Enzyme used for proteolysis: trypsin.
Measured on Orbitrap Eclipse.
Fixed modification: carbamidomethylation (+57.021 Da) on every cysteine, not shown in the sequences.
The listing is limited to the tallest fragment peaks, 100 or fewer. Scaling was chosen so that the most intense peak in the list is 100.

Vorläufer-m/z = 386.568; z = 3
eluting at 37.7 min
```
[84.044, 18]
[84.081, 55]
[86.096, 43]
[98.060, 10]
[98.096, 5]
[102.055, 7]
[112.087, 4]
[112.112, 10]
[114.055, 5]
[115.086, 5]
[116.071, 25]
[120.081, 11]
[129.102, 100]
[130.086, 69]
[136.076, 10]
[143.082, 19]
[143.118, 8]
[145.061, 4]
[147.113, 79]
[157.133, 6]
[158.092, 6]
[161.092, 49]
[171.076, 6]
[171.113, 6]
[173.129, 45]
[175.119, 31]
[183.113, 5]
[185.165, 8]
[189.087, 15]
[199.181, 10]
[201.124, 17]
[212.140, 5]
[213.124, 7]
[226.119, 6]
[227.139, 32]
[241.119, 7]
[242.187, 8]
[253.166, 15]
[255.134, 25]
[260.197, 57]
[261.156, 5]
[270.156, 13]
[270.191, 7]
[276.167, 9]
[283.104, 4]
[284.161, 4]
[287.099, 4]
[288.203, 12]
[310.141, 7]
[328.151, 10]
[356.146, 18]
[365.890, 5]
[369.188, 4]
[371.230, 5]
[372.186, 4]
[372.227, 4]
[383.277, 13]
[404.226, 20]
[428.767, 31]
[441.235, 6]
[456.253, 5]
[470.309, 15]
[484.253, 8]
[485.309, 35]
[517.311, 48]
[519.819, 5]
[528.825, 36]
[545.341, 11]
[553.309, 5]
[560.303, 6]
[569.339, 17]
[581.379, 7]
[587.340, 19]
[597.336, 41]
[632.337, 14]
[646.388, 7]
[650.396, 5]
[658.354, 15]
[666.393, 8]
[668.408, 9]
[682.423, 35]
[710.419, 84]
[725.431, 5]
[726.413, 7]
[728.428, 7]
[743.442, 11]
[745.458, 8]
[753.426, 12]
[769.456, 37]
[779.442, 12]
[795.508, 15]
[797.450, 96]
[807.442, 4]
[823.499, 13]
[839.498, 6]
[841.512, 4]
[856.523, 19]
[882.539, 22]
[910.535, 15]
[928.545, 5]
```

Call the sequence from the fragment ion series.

The uncharged mass of the precursor at m/z 386.568 (3+) is 1156.682 Da.

Starting from water plus a proton (19.018), the y series reads from the C-terminus:
y1 147.113: +128.095 = K
y2 260.197: +113.084 = L/I
y(n) 587.340: +327.143 = a gap that this step does not resolve
y(n) 743.442: +156.102 = R
y(n) 856.523: +113.081 = L/I
MH+ minus the last y ion: 301.17 = a gap that this step does not resolve

b ladder, read from the N-terminal end, beginning with a proton (1.007):
b2 189.087: +188.080 = tentatively G + M, or S + T, order unknown
b(n) 668.408: +479.321 = a gap that this step does not resolve
b(n) 769.456: +101.048 = T
Difference between MH+ less water and the last b ion: 370.22 = a gap that this step does not resolve

Given the precursor mass, the b ion at 189.087 and the y ion at 856.523 break bonds that are 113.09 apart: L/I
Given the precursor mass, the b ion at 668.408 and the y ion at 587.340 break bonds that are 97.05 apart: P
Given the precursor mass, the b ion at 769.456 and the y ion at 260.197 break bonds that are 129.04 apart: E

Reading, N- to C-terminus: <188.080>LLRPTELK (unresolved stretches are given as masses). I and L are not distinguished.

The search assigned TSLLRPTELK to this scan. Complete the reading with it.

188.080: TS, 188.080 by calculation
Its calculated mass is 1156.682 Da, and the precursor gives 1156.682.

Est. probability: 99%
Matched peaks: 147.113 [y1 +K]; 260.197 [y2 +L]; 587.340 [y5 +PTE]; 743.442 [y6 +R]; 372.227 [y6++]; 856.523 [y7 +L]; 428.767 [y7++]; 485.309 [y8++ +L]; 528.825 [y9++ +S]; 189.087 [b2 +TS]; 668.408 [b6]; 769.456 [b7 +T]; 129.102 [y1-H2O]; 130.086 [y1-NH3]; 242.187 [y2-H2O]; 371.230 [y3-H2O]; 725.431 [y6-H2O]; 726.413 [y6-NH3]; 839.498 [y7-NH3]; 519.819 [y9-H2O++]; 171.076 [b2-H2O]; 284.161 [b3-H2O]; 650.396 [b6-H2O]; 161.092 [a2]; 310.141 [internal-PTE-H2O]; 328.151 [internal-PTE]; 383.277 [internal-LLR]; 441.235 [internal-PTEL]; 470.309 [internal-SLLR]; 484.253 [internal-RPTE]; 84.044 [imm. E-H2O]; 84.081 [imm. K-NH3]; 86.096 [imm. L/I]; 102.055 [imm. E]; 112.087 [imm. R-NH3]